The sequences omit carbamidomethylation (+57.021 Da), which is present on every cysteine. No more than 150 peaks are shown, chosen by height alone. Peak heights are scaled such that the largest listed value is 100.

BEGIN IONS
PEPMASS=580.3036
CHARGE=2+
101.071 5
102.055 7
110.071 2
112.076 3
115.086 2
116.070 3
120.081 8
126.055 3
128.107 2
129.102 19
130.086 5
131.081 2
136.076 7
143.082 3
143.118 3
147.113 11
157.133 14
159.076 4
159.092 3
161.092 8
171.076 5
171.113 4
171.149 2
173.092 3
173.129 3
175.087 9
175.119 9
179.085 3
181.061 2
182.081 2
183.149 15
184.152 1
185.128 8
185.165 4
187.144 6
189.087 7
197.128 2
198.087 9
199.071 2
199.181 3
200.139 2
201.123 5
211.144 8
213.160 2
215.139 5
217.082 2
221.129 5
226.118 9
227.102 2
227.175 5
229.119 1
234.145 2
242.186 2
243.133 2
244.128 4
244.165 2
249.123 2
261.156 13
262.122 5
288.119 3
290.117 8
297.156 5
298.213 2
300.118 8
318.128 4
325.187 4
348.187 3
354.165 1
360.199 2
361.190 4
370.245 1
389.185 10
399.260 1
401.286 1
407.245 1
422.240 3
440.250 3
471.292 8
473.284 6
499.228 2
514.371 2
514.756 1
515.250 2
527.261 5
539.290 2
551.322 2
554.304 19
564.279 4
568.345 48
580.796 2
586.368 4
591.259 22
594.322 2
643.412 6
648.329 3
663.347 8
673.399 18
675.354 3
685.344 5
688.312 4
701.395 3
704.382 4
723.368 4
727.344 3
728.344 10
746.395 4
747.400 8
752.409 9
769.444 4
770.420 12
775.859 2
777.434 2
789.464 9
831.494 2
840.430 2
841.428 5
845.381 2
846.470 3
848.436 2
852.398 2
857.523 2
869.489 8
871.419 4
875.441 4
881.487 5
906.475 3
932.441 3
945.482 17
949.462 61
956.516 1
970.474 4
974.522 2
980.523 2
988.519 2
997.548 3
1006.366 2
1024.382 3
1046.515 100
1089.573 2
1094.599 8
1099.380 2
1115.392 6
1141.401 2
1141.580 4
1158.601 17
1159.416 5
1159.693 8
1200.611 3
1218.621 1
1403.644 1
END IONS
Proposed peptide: IPPEEFVNSK 0.95; IPPEEFVSNK 0.05
The order of two neighbouring residues is in doubt.
Monoisotopic mass: 1158.5921 Da
Matched intensity: 28%
Bonds covered: 7 of 9
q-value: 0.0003
Precursor neutral mass: 1158.593 Da
Order not shown by the fragments: P3-E4, F6-V7
Peak labels for the leading candidate: immonium E = 102.055, immonium F = 120.081, y1-18 = 129.102, y1-17 = 130.086, y1 = 147.113, a2 = 183.149, a2 iso1 = 184.152, b2 = 211.144, y2 = 234.145, y3 = 348.187, int FVN = 361.190, y9-18^2 = 514.756, y9-17^2 = 515.250, y5 = 594.322, y6 = 723.368, y8-17 = 932.441, y8 = 949.462, y9 = 1046.515

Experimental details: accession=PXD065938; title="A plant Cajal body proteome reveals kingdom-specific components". The analysed material came from Nicotiana benthamiana. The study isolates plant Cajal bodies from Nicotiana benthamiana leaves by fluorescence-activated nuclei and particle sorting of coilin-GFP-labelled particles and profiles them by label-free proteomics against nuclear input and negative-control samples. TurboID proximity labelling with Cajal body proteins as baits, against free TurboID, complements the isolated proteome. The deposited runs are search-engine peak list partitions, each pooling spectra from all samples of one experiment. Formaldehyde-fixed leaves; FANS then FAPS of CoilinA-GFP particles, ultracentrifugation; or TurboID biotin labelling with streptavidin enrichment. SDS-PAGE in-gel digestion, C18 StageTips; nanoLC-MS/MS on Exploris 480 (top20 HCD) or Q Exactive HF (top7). Sample details: material: leaf nuclear fractions and isolated Cajal bodies; extract: fluorescence-activated sorted nuclei and particles, crosslink reversed; method: label-free, Orbitrap Exploris 480, top20 HCD; pooled peak list. Protease: trypsin. The peak lists were processed by MaxQuant, which moves fragments of known charge to their 1+ m/z.